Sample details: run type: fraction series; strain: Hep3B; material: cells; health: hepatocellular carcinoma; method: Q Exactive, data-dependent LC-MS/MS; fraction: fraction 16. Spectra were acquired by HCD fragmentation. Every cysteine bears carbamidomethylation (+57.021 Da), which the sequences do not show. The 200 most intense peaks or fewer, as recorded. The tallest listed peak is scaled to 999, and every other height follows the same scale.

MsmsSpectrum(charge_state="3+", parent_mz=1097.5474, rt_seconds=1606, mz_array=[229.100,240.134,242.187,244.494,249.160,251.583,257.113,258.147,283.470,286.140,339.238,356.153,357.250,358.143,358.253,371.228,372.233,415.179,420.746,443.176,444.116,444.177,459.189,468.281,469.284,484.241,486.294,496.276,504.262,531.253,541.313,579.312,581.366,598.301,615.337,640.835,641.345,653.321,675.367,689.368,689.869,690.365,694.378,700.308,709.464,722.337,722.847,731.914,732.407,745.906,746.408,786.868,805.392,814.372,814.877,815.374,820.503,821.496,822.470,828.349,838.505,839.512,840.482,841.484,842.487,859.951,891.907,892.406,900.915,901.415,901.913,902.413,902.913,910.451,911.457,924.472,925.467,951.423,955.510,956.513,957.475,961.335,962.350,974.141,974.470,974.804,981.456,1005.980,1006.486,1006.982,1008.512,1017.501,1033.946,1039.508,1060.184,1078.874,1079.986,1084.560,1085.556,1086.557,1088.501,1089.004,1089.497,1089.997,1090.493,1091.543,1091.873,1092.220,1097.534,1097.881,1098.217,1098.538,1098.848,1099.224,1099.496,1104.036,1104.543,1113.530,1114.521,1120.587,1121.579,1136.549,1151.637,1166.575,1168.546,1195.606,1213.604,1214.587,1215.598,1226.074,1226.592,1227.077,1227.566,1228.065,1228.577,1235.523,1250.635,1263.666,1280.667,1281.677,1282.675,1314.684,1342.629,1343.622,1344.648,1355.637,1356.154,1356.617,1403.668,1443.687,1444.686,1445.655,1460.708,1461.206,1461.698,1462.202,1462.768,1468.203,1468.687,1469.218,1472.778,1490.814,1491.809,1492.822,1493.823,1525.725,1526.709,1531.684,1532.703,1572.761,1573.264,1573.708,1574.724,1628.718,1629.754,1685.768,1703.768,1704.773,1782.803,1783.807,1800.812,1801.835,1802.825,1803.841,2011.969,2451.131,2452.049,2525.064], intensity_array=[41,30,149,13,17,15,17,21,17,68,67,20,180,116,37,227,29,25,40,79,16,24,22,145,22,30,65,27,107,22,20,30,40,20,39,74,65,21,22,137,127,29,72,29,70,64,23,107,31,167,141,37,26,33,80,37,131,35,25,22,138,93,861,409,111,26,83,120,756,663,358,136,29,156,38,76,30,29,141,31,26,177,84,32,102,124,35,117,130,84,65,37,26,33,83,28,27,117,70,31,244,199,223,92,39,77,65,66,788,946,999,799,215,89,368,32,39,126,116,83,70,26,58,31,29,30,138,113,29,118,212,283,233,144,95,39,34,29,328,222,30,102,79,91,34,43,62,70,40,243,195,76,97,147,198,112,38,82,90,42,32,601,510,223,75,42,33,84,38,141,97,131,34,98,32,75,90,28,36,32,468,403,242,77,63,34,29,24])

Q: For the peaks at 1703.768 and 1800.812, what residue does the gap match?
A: The match is proline (P): gap 97.044, residue mass 97.053.

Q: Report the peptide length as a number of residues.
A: A total of 28 residues.

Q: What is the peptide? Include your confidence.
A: IKEPIKEPSEEPLPMETEEEDPKEEPIK
P(correct): 99%
Not ruled out: none in contention

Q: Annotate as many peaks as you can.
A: y7 = 840.482 | y15 2+ = 900.915 | y15 2+ iso1 = 901.415 | b13 = 1490.814 | b13 iso1 = 1491.809 | y15 = 1800.812 | y7 iso1 = 841.484 | y15 2+ iso2 = 901.913 | b11 = 1280.667 | y21 2+ = 1227.077 | y12 = 1443.687 | b3 = 371.228 | b13 iso2 = 1492.822 | b11 iso1 = 1281.677 | y25 2+ iso2 = 1461.698 | y12 iso1 = 1444.686 | y3 = 357.250 | b13 2+ = 745.906 | b2 = 242.187 | y25 2+ iso1 = 1461.206 | b4 = 468.281 | b13 2+ iso1 = 746.408 | b27 2+ = 1572.761 | y8 = 955.510 | b7 = 838.505 | y10 = 1213.604 | b12 2+ = 689.368 | y15 2+ iso3 = 902.413 | b7-H2O = 820.503 | y17 2+ iso1 = 1006.486 | b12 2+ iso1 = 689.869 | y25 3+ iso2 = 974.804 | y15-NH3 2+ = 892.406 | b21 2+ = 1226.074 | y9 = 1084.560 | y17 2+ = 1005.980 | int. PME = 358.143 | y25 2+ iso3 = 1462.202 | y7 iso2 = 842.487 | y25 3+ iso1 = 974.470 | b27 2+ iso1 = 1573.264 | y25 2+ = 1460.708 | b7 iso1 = 839.512 | y11 iso1 = 1343.622 | y14 = 1703.768 | y17 2+ iso2 = 1006.982 | y15-H2O 2+ = 891.907 | y11 = 1342.629 | int. EPSE = 443.176 | parent-H2O 3+ = 1091.543 | b16 2+ = 924.472 | y14-H2O = 1685.768 | b13 iso3 = 1493.823 | b11 2+ = 640.835 | int. PKEEPI = 694.378 | b6 = 709.464 | y9 iso1 = 1085.556 | y3-H2O = 339.238 | y4 = 486.294 | parent-H2O 3+ iso1 = 1091.873 | y12 2+ = 722.337 | b10 = 1151.637 | y23 2+ = 1355.637 | int. PM = 229.100 | y7 2+ = 420.746 | y24-NH3 2+ = 1403.668 | b5 = 581.366 | y5 = 615.337 | b19 2+ iso1 = 1104.543 | y13 2+ = 786.868 | y3 iso1 = 358.253 | y15-H2O = 1782.803 | b21 = 2451.131 | b18 2+ = 1039.508 | b19 2+ = 1104.036 | y25 3+ = 974.141 | b13-H2O = 1472.778 | y15-H2O iso1 = 1783.807 | y9 iso2 = 1086.557 | y8 iso1 = 956.513 | int. PKEE = 484.241 | int. KE-H2O = 240.134 | b11 iso2 = 1282.675 | b3 iso1 = 372.233 | b11-NH3 = 1263.666 | b12 2+ iso2 = 690.365 | b20 2+ = 1168.546 | y14 iso1 = 1704.773 | b15 2+ = 859.951 | y7-H2O = 822.470 | int. EPSE iso1 = 444.177 | b4 iso1 = 469.284 | int. PMET = 459.189 | int. KE = 258.147 | y5-NH3 = 598.301